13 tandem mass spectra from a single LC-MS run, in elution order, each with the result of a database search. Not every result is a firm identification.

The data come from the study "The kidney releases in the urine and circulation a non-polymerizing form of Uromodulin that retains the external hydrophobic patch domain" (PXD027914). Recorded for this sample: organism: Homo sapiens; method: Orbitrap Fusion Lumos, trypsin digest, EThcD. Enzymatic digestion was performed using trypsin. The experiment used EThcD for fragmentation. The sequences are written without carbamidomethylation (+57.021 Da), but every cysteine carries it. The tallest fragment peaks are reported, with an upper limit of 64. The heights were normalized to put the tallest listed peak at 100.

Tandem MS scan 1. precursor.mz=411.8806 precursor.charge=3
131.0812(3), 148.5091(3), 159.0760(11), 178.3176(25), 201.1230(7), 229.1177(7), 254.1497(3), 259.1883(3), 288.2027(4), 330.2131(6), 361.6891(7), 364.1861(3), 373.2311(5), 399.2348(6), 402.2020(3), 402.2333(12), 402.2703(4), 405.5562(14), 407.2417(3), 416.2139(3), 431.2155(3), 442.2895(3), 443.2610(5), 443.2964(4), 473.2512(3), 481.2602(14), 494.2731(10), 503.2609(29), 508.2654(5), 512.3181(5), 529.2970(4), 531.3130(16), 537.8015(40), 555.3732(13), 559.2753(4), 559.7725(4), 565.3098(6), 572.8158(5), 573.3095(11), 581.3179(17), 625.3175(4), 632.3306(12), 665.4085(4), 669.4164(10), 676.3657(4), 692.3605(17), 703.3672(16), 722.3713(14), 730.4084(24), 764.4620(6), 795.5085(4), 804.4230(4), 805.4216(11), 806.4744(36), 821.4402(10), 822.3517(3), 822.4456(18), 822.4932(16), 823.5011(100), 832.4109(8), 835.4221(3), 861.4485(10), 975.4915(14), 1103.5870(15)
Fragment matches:
201.1230 a2
229.1177 b2
431.2155 z3
503.2609 y8++
559.2753 z4
559.7725 z9++
676.3657 c6
804.4230 c7
835.4221 z6
Match: VEPGLYQHYK [probable]
Chemical formula: C58H84N14O16 | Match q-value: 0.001 | Neutral mass: 1232.620 Da

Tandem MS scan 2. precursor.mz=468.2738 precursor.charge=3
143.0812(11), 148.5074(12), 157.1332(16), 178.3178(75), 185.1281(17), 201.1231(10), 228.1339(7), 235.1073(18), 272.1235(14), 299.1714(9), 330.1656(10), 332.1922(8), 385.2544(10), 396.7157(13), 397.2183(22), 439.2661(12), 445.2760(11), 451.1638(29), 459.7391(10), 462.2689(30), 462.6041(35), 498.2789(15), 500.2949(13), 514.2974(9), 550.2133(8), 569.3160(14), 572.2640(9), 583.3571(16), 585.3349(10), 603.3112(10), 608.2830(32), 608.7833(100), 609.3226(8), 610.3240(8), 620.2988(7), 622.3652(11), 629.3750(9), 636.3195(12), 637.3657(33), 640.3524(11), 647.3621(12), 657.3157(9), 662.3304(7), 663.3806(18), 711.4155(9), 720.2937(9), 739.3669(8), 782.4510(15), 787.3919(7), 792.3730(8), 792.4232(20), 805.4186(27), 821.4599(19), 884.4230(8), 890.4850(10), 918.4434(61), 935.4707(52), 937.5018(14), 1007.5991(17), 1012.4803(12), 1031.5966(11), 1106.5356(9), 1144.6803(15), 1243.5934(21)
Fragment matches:
397.2183 c3
462.2689 precursor-H2O+++
462.6041 precursor-H2O+++ isotope
583.3571 z5
622.3652 c5
629.3750 z11++
637.3657 c11++
711.4155 z6
782.4510 z7
821.4599 c7
1007.5991 z9
1031.5966 c9
1144.6803 c10
Match: EHLKPAQLPLEK [confident]
Chemical formula: C64H107N17O18 | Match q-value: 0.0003 | Neutral mass: 1401.800 Da
Apparently also in the isolation window: AAEFAIGQK [z=2] - b2 143.0812, b3 272.1235, y3 332.1922, y4 445.2760, b6 603.3112, y6 663.3806, y7 792.4232

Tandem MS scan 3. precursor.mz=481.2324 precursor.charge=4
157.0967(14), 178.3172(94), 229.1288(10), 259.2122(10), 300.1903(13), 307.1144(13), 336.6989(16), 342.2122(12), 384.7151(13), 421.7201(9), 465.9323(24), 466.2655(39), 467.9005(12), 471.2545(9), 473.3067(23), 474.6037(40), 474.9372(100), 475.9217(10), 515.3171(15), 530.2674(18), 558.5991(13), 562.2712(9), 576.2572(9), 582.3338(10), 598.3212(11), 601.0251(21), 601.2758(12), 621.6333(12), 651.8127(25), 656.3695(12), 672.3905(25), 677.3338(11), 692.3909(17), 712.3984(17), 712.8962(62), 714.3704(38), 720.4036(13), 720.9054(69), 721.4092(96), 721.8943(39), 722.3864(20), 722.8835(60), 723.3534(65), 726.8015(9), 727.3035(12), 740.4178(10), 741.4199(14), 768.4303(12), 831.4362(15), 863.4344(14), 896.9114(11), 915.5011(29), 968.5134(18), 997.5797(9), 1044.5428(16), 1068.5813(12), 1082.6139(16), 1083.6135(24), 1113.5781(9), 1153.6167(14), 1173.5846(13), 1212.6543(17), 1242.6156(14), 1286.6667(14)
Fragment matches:
558.5991 y15+++
576.2572 c10++
714.3704 y6-NH3
726.8015 c13++
727.3035 c13++ isotope
896.9114 c16++
Match: TFNDSFGHVEGDEALRK [probable]
Chemical formula: C83H124N24O29 | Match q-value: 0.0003 | Neutral mass: 1920.900 Da

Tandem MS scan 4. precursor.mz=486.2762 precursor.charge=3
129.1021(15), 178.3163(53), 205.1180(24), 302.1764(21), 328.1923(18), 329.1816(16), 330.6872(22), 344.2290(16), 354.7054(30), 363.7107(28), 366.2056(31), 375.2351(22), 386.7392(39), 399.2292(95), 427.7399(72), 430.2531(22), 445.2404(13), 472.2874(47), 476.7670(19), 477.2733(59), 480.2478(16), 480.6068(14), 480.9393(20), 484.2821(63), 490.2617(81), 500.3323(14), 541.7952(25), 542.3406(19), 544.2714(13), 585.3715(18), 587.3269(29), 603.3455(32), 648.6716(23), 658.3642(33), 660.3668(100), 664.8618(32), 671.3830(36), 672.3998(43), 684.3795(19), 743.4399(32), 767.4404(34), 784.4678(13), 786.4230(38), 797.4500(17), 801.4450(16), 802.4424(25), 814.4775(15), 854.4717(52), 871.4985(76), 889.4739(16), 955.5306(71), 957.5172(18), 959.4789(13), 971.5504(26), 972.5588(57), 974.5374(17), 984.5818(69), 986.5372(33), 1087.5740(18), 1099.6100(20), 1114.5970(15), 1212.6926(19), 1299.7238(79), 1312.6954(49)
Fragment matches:
302.1764 y5++
328.1923 b6++
329.1816 QIS internal
330.6872 y6++
344.2290 c3
354.7054 b7-H2O++
363.7107 b7++
366.2056 y7++
375.2351 y3
399.2292 b8++
427.7399 b9++
445.2404 y9++
472.2874 c4
484.2821 b10++
490.2617 y4
541.7952 b11++
585.3715 c5
587.3269 z5
603.3455 y5
660.3668 y6
664.8618 y13++
672.3998 c6
743.4399 c7
786.4230 z8
797.4500 b8
802.4424 y8
814.4775 c8
854.4717 b9
871.4985 c9
889.4739 y9
984.5818 c10
986.5372 z10
1099.6100 c11
1114.5970 z11
1212.6926 c12
1299.7238 c13
1312.6954 z13
Match: KTPQISAAGLDISR [confident]
Chemical formula: C62H109N19O21 | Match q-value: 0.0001 | Neutral mass: 1455.807 Da

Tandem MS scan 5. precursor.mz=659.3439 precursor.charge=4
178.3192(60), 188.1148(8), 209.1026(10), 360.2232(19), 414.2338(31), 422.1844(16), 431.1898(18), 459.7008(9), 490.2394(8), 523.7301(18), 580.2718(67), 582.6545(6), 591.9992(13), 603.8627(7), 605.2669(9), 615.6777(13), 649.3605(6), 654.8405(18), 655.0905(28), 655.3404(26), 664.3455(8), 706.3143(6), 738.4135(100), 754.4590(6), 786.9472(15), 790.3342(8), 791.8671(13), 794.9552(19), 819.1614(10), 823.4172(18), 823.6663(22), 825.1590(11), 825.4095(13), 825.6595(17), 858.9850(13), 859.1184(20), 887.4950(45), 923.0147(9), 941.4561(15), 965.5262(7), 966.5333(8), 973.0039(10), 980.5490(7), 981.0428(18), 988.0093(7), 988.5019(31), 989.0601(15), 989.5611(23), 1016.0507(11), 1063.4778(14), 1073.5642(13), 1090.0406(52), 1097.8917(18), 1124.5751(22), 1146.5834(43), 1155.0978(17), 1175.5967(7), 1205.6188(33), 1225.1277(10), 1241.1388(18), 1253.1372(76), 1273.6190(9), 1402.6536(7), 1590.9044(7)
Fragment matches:
188.1148 z2
360.2232 y4
654.8405 precursor-H2O++++
655.0905 precursor-NH3++++
655.3404 precursor-NH3++++ isotope
754.4590 z8
791.8671 c15++
941.4561 c18++
966.5333 y20-H2O++
1090.0406 c21++
1146.5834 c22++
1253.1372 c25++
Match: YAAYDTHAGSLDRSGLSVSPLLGVGK [possible] or HATYDTTAGQLPNGHLSVSPLLGVGK with an M+1 precursor [unlikely]
Different peptides fit this precursor.
Neutral mass: 2633.346 Da

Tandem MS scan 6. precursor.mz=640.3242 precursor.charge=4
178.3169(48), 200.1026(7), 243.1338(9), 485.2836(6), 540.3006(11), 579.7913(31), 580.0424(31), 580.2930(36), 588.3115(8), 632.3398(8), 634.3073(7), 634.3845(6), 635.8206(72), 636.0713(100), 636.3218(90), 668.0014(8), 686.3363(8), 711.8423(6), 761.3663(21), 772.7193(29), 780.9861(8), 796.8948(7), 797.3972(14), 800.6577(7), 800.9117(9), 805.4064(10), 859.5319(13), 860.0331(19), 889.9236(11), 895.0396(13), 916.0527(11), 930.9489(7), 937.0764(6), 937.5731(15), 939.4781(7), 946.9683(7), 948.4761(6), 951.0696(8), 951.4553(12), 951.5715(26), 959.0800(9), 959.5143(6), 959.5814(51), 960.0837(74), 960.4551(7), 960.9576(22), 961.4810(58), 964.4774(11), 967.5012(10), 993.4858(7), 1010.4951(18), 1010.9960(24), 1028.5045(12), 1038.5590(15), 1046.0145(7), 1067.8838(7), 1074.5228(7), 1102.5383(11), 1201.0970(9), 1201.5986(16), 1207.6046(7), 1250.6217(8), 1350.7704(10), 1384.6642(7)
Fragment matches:
243.1338 b2
485.2836 y5
540.3006 z6
579.7913 y22++++
580.0424 y22++++ isotope
580.2930 y22++++ 2nd isotope
588.3115 z11++
632.3398 c6
635.8206 precursor-H2O++++
636.0713 precursor-NH3++++
636.3218 precursor-NH3++++ isotope
711.8423 z13++
761.3663 c14++
772.7193 y22+++
889.9236 c16++
964.4774 z18++
967.5012 c9
1010.4951 c18++
1010.9960 c18++ isotope
1028.5045 z20++
1038.5590 z10
1046.0145 c19++
1074.5228 c20++
1201.0970 c23++
1201.5986 c23++ isotope
1207.6046 b12
1384.6642 c13
Match: ELPFAGHPTLGSCHAWLQAGGVPR [confident]
Chemical formula: C115H172N34O31S | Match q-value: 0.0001 | Neutral mass: 2557.268 Da

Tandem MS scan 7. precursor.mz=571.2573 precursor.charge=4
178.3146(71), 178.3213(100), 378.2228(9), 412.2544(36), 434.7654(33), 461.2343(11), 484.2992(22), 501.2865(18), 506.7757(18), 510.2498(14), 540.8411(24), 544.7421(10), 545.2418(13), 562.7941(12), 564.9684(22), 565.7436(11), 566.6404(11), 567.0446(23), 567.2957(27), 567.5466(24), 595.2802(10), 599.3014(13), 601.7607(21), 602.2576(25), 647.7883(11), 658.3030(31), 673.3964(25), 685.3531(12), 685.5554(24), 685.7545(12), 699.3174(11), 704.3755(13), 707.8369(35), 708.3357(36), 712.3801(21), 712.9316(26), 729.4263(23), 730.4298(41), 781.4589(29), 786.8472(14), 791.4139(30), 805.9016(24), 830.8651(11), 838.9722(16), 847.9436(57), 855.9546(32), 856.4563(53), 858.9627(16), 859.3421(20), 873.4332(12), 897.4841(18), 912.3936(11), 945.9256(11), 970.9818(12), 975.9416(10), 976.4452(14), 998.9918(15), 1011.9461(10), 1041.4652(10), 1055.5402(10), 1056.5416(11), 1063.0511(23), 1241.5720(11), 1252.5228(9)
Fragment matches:
461.2343 c4
647.7883 y11++
699.3174 y17+++
786.8472 z13++
945.9256 c16++
975.9416 z16++
976.4452 z16++ isotope
1252.5228 c10
Match: ADEKYSFFCSFPGHISMMK [probable]
Chemical formula: C103H148N24O29S3 | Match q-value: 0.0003 | Neutral mass: 2281.000 Da

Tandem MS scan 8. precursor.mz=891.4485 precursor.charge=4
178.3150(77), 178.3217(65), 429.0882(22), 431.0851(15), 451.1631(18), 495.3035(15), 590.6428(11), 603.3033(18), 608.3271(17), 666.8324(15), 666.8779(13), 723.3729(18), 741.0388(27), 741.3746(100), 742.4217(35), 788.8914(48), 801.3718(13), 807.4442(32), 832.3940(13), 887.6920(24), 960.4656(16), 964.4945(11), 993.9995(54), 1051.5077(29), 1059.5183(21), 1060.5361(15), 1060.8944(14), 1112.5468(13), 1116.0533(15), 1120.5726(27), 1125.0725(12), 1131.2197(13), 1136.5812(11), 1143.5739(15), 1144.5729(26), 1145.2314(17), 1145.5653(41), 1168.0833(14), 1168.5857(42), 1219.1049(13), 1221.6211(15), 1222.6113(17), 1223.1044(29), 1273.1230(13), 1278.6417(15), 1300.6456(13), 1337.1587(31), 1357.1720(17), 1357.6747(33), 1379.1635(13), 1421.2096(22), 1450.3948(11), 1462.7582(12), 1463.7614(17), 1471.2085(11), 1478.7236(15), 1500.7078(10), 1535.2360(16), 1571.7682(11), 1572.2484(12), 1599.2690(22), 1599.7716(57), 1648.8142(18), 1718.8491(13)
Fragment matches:
495.3035 c5
608.3271 z6
666.8324 b14++
723.3729 b15++
788.8914 b16++
807.4442 c8
832.3940 z15++
964.4945 z9
993.9995 y18++
1051.5077 z19++
1116.0533 y20++
1120.5726 c11
1125.0725 c22++
1143.5739 y10
1145.2314 c33+++
1145.5653 c33+++ isotope
1168.5857 c23++
1219.1049 c24++
1221.6211 c12
1222.6113 z23++
1223.1044 z23++ isotope
1273.1230 z24++
1278.6417 c13
1300.6456 c25++
1357.1720 c26++
1357.6747 c26++ isotope
1379.1635 z26++
1421.2096 c27++
1462.7582 c15
1463.7614 c15 isotope
1471.2085 z28++
1478.7236 c28++
1500.7078 z14
1535.2360 z29++
1571.7682 y30++
1599.2690 c31++
1599.7716 c31++ isotope
1648.8142 c32++
Match: VIHAGQSPDPTTGALMPPIYANSTYLQDSPGVHK [confident]
Chemical formula: C158H244N42O50S | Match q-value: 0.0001 | Neutral mass: 3561.765 Da

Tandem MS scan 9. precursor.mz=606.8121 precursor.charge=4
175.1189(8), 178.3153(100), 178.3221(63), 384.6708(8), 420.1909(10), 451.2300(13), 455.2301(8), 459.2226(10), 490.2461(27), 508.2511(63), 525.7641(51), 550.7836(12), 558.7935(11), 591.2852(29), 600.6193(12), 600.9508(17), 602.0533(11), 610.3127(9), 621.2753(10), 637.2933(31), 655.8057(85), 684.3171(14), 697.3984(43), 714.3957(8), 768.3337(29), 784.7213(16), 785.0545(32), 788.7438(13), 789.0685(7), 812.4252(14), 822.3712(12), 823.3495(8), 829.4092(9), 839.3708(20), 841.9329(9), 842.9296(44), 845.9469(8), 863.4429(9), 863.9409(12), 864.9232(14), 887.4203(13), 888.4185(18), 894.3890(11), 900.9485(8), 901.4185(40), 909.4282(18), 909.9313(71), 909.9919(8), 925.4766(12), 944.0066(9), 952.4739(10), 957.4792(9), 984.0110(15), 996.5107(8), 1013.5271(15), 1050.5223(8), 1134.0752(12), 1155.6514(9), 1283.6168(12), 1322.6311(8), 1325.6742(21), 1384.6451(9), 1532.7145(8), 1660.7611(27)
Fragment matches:
175.1189 y1
459.2226 z3
550.7836 z9++
558.7935 y9++
697.3984 c7
812.4252 c8
829.4092 z6
863.4429 c16++
863.9409 c16++ isotope
864.9232 z14++
984.0110 c18++
1013.5271 z8
1134.0752 c20++
1325.6742 c12
Match: GSTHLALDDIRESIAELQHYR [probable]
Chemical formula: C104H166N32O35 | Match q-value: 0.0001 | Neutral mass: 2423.219 Da

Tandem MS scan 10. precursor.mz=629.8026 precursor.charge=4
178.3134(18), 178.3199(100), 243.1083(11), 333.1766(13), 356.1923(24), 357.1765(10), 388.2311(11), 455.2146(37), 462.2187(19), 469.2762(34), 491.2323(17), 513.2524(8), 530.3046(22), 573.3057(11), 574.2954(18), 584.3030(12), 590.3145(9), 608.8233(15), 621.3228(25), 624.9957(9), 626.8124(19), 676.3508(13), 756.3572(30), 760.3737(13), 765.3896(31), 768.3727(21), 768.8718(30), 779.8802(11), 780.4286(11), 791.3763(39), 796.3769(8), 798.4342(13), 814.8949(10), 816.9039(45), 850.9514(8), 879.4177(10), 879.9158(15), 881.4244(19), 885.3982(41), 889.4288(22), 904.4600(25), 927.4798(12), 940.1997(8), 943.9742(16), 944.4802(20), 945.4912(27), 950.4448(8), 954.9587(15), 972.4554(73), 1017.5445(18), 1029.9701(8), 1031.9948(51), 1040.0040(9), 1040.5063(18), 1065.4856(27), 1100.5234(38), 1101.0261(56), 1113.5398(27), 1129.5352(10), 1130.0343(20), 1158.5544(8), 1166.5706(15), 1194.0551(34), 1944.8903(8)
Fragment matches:
388.2311 z3
455.2146 c3
491.2323 b8++
574.2954 z5
584.3030 PFEIP internal
590.3145 y5
626.8124 y10++
756.3572 c6
760.3737 z6
768.3727 y13++
768.8718 y13++ isotope
796.3769 c20+++
814.8949 c14++
816.9039 z14++
879.4177 c15++
879.9158 c15++ isotope
881.4244 z15++
885.3982 c7
954.9587 z16++
972.4554 c16++
1029.9701 c17++
1031.9948 z18++
1040.0040 y18++
1040.5063 y18++ isotope
1065.4856 c18++
1100.5234 z19++
1101.0261 z19++ isotope
1129.5352 c19++
1130.0343 c19++ isotope
1166.5706 c10
1194.0551 c20++
Match: WNHGPFEIPADIYAEWDAKEK [confident]
Chemical formula: C118H162N28O34 | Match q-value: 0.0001 | Neutral mass: 2515.181 Da

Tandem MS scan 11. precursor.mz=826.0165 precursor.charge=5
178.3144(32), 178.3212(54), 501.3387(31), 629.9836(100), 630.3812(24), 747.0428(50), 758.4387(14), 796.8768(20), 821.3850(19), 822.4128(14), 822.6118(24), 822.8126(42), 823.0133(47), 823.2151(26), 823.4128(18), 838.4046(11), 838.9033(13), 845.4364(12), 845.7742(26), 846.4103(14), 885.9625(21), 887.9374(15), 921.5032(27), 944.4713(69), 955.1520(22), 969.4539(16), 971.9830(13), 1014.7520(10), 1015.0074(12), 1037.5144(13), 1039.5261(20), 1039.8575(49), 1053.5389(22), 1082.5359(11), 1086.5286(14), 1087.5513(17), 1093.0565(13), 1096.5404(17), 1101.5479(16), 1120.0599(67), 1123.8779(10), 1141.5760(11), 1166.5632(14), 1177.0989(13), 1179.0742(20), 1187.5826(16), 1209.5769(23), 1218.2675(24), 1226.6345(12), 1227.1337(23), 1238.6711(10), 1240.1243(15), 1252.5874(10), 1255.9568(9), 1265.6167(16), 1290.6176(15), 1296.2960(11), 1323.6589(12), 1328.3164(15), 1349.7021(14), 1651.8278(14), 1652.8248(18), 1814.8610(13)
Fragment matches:
501.3387 c4
629.9836 y16+++
630.3812 c5
747.0428 b21+++
758.4387 c6
796.8768 y13++
822.4128 precursor-H2O^5
822.6118 precursor-NH3^5
822.8126 precursor-NH3^5 isotope
823.0133 precursor-NH3^5 2nd isotope
823.2151 precursor-NH3^5 3rd isotope
838.4046 z14++
838.9033 z14++ isotope
845.4364 b24+++
845.7742 b24+++ isotope
846.4103 y14++
885.9625 c15++
887.9374 z15++
921.5032 c7
944.4713 y16++
969.4539 z8
971.9830 z17++
1053.5389 c29+++
1093.0565 c20++
1120.0599 b21++
1123.8779 z31+++
1141.5760 c31+++
1166.5632 z32+++
1177.0989 c22++
1179.0742 z22++
1209.5769 z33+++
1226.6345 c23++
1227.1337 c23++ isotope
1252.5874 z34+++
1265.6167 c10
1323.6589 c36+++
1349.7021 c25++
Match: KLLEEQYCPSLVVGHSVNGGAPVVFEPHPTYDNLFGR [probable]
Chemical formula: C187H281N49O55S | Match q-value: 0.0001 | Neutral mass: 4125.046 Da

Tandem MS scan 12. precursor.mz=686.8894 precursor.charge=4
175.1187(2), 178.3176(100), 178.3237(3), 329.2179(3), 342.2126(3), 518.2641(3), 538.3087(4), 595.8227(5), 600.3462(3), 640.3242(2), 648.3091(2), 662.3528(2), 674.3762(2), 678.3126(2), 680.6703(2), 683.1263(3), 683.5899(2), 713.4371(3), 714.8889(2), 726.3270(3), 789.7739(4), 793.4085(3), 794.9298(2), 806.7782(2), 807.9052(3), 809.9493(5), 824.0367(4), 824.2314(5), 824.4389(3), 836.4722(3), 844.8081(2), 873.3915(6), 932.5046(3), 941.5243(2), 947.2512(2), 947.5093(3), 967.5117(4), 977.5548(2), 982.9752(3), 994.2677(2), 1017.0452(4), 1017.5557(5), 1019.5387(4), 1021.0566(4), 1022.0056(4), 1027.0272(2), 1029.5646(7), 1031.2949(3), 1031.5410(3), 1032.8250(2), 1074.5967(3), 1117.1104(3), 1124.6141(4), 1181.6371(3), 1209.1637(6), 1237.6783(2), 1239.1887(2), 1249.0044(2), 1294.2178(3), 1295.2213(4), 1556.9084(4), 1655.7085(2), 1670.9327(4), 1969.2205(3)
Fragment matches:
175.1187 y1
329.2179 c3
538.3087 z9++
595.8227 z10++
713.4371 z6
967.5117 z18++
1017.0452 c20++
1017.5557 c20++ isotope
1074.5967 y9-NH3
1117.1104 c22++
1209.1637 z23++
1237.6783 c24++
1294.2178 c25++
1670.9327 c17
Match: TPLAVLLSAASSDALKDHPQLSQLLR [probable]
Chemical formula: C121H206N34O38 | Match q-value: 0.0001 | Neutral mass: 2743.528 Da

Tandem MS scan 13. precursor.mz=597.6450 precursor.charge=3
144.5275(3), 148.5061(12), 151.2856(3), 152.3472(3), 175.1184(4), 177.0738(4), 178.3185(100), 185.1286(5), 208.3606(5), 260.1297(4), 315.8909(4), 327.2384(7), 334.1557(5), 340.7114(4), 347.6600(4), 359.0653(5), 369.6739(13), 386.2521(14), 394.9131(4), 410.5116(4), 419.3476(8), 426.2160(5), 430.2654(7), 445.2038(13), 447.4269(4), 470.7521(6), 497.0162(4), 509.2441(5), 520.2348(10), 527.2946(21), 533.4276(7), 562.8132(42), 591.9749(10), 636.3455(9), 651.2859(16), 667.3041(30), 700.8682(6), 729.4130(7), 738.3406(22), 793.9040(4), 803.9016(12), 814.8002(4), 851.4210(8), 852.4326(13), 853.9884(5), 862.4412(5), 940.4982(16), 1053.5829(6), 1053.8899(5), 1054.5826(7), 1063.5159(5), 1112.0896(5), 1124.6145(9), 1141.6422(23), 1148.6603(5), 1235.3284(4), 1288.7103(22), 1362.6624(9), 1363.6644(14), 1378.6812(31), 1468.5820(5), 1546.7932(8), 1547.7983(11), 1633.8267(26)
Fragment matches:
175.1184 y1
185.1286 b2
334.1557 y5++
369.6739 y6++
426.2160 y7++
430.2654 c4
520.2348 y4
651.2859 z5
667.3041 y5
729.4130 c7
738.3406 y6
803.9016 y14++
851.4210 y7
852.4326 z15++
940.4982 b9
1053.5829 b10
1054.5826 b10 isotope
1063.5159 z9
1124.6145 b11
1141.6422 c11
1288.7103 c12
1362.6624 z12
1363.6644 z12+H
1378.6812 y12
1546.7932 c14
1547.7983 c14 isotope
1633.8267 c15
Match: ALVEGIEDILAFEESR [confident]
Chemical formula: C79H127N19O28 | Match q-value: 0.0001 | Neutral mass: 1789.913 Da